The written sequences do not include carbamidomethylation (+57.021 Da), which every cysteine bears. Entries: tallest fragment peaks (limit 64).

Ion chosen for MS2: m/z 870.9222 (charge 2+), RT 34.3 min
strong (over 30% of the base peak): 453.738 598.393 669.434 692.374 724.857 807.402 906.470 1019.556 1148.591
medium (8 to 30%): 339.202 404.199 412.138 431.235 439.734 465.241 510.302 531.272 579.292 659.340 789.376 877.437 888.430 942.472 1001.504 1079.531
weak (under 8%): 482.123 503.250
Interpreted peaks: no ion series assigned
Candidate: no reliable match
Observed mass: 1739.830 Da

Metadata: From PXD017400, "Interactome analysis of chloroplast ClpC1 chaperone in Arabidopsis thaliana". The sample comes from Arabidopsis thaliana. Sample conditions: material: rosette leaf, StrepTactin affinity eluate. Cleaved with trypsin. The experiment used Q Exactive as its mass spectrometer.